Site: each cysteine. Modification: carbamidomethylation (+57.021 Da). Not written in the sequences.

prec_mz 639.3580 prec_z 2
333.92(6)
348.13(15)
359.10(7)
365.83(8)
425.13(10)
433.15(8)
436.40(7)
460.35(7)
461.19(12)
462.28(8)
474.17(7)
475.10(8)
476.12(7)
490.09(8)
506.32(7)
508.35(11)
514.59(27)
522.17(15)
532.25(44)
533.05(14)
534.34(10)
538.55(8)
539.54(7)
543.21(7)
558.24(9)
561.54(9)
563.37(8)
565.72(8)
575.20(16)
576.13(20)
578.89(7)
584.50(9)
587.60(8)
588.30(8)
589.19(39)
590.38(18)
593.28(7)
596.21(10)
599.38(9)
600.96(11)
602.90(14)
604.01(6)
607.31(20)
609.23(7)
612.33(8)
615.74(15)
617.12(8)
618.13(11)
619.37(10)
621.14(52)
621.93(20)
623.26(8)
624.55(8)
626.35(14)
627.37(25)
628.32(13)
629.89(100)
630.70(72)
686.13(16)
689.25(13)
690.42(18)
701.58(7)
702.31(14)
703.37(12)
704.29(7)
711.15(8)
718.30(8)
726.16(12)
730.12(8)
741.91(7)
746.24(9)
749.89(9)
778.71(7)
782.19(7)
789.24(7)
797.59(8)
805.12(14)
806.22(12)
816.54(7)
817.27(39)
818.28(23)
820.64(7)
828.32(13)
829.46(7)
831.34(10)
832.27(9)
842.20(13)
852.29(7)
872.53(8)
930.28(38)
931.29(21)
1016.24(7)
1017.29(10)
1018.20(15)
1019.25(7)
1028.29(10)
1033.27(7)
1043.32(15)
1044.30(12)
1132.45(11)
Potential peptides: {"YAIIDIGGSQLK": 0.99}
Modifications: none
Formula: C58H96N14O18
Monoisotopic mass: 1276.7027 Da
Precursor mass error: -1.0 ppm
Share of listed intensity explained: 37%
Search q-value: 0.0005
Assignments: 348.13 [b3] | 433.15 [a4] | 461.19 [b4] | 475.10 [y4] | 522.17 [y10++] | 532.25 [y5] | 533.05 [y5 iso1] | 558.24 [b5-H2O] | 576.13 [b5] | 589.19 [y6] | 590.38 [y6 iso1] | 629.89 [precursor-H2O++] | 689.25 [b6] | 702.31 [y7] | 746.24 [b7] | 817.27 [y8] | 818.28 [y8 iso1] | 930.28 [y9] | 931.29 [y9 iso1] | 1018.20 [b10] | 1019.25 [b10 iso1] | 1043.32 [y10] | 1044.30 [y10 iso1]

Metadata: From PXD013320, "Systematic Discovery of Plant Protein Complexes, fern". Species: Ceratopteris richardii. The protein sample was treated with trypsin for digestion. Instrument for these spectra: Orbitrap Fusion. Low-resolution MS/MS; allow 0.5 m/z on fragment masses.